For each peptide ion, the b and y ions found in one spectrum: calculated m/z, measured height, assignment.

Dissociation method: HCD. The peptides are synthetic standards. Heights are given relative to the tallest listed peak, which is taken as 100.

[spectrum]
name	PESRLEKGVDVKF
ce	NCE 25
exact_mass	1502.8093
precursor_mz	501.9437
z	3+
166.086: 37 (y1);
227.103: 7 (b2);
294.181: 12 (y2);
356.685: 2 (b6^2);
393.250: 35 (y3);
396.734: 2 (y7^2);
420.732: 17 (b7^2);
449.243: 5 (b8^2);
498.777: 12 (b9^2);
508.277: 6 (y4);
556.291: 100 (b10^2);
583.320: 3 (b5);
595.848: 2 (y10^2);
605.825: 40 (b11^2);
607.345: 2 (y5);
639.364: 20 (y11^2);
664.366: 9 (y6);
669.872: 43 (b12^2);
703.886: 15 (y12^2);
712.362: 8 (b6);
840.457: 3 (b7);
1210.643: 2 (b11)

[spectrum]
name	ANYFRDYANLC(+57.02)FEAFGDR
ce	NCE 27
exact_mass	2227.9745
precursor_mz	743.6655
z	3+
175.119: 14 (y1);
186.087: 17 (b2);
247.622: 2 (y4^2);
290.146: 4 (y2);
347.167: 21 (y3);
349.151: 5 (b3);
421.196: 5 (y7^2);
465.709: 3 (b7^2);
494.236: 38 (y4);
501.211: 12 (y8^2);
557.753: 5 (y9^2);
558.249: 16 (b9^2);
565.273: 61 (y5);
614.791: 22 (b10^2);
652.320: 3 (b5);
694.315: 68 (y6);
694.806: 5 (b11^2);
731.825: 1 (y12^2);
767.347: 10 (b6);
768.340: 4 (b12^2);
832.862: 2 (b13^2);
841.384: 100 (y7);
867.389: 3 (y14^2);
868.380: 1 (b14^2);
930.410: 15 (b7);
940.923: 9 (y15^2);
941.914: 5 (b15^2);
1001.415: 80 (y8);
1022.455: 14 (y16^2);
1114.499: 11 (y9);
1115.490: 53 (b9);
1228.575: 30 (b10);
1299.579: 1 (y11);
1388.605: 9 (b11)

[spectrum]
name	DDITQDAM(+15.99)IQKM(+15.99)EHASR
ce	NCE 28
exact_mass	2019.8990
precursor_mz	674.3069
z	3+
175.119: 3 (y1);
231.061: 22 (b2);
262.151: 3 (y2);
333.188: 4 (y3);
344.145: 14 (b3);
437.714: 2 (y7^2);
445.193: 13 (b4);
470.247: 7 (y4);
501.743: 3 (y8^2);
558.285: 5 (y9^2);
599.290: 3 (y5);
631.803: 7 (y10^2);
638.298: 1 (b11^2);
667.321: 19 (y11^2);
724.835: 36 (y12^2);
746.325: 4 (y6);
788.864: 39 (y13^2);
839.388: 100 (y14^2);
844.866: 2 (b14^2);
874.420: 6 (y7);
895.930: 12 (y15^2);
1002.479: 6 (y8);
1115.563: 3 (y9)

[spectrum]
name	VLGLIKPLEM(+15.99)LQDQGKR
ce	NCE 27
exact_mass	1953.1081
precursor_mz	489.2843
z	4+
175.119: 2 (y1);
213.160: 15 (b2);
244.651: 2 (y4^2);
270.181: 3 (b3);
360.235: 2 (y3);
366.193: 1 (y6^2);
422.735: 2 (y7^2);
444.231: 2 (y11^3);
486.929: 4 (y12^3);
488.294: 3 (y4);
496.253: 3 (y8^2);
524.624: 3 (y13^3);
560.774: 2 (y9^2);
562.319: 5 (y14^3);
581.326: 100 (y15^3);
603.321: 7 (y5);
617.316: 1 (y10^2);
619.021: 21 (y16^3);
665.843: 26 (y11^2);
729.890: 7 (y12^2);
731.379: 5 (y6);
786.432: 5 (y13^2);
844.464: 2 (y7)

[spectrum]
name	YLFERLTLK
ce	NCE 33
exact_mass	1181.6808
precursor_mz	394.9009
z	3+
147.113: 97 (y1);
260.197: 27 (y2);
277.155: 9 (b2);
315.719: 3 (y5^2);
361.245: 12 (y3);
380.240: 13 (y6^2);
453.774: 100 (y7^2);
474.329: 6 (y4);
510.316: 40 (y8^2);
759.472: 50 (y6);
906.541: 46 (y7)

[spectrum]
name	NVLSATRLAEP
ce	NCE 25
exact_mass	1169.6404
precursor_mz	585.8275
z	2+
116.071: 81 (y1);
214.119: 100 (b2);
245.113: 9 (y2);
316.150: 1 (y3);
327.203: 36 (b3);
371.714: 3 (b7^2);
414.235: 7 (b4);
428.256: 4 (b8^2);
429.234: 1 (y4);
463.775: 6 (b9^2);
479.272: 7 (y9^2);
528.296: 12 (b10^2);
528.806: 4 (y10^2);
585.336: 11 (y5);
586.320: 7 (b6);
686.383: 14 (y6);
742.421: 5 (b7);
757.420: 18 (y7);
844.452: 75 (y8);
855.505: 7 (b8);
926.542: 33 (b9);
957.536: 98 (y9);
1055.584: 71 (b10);
1056.605: 27 (y10)

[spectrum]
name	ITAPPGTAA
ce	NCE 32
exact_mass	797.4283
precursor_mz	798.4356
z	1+
416.214: 13 (y5);
513.267: 100 (y6);
584.304: 6 (y7);
638.351: 2 (b7);
709.388: 1 (b8)